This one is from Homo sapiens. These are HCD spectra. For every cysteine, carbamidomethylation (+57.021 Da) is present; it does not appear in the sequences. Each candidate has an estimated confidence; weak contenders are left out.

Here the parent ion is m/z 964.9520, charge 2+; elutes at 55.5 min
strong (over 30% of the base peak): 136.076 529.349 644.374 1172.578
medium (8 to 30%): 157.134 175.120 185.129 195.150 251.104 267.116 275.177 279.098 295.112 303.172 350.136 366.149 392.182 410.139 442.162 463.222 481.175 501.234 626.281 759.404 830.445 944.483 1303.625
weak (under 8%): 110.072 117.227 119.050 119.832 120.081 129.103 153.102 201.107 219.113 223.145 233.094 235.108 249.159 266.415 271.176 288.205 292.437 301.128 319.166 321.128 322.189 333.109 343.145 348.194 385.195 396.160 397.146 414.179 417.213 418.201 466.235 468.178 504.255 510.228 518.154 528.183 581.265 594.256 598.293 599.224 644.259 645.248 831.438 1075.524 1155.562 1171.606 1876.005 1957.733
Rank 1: ALYDYMPMNAN(+0.98)DLQLR, 0.99
Theoretical neutral mass: 1927.8808 Da; Protein's organism: Homo sapiens; Neutral mass: 1927.889 Da; Residues whose order the peaks leave open: A1-L2, L13-Q14
Explained peaks: y1 = 175.120, y2 = 288.205, y4 = 529.349, y5 = 644.374, y6 = 759.404, y7 = 830.445, y8 = 944.483, y9 = 1075.524, y10 = 1172.578, y11 = 1303.625, b2 = 185.129, b3 = 348.194, b4 = 463.222, b5 = 626.281, y2-17 = 271.176, y10-17 = 1155.562, a2 = 157.134, a5 = 598.293, internal YD-28 = 251.104, internal YM-28 = 267.116, internal YD = 279.098, internal YM = 295.112, internal PMN = 343.145, internal LYD = 392.182, internal DYM = 410.139, internal YDY = 442.162, imm Y = 136.076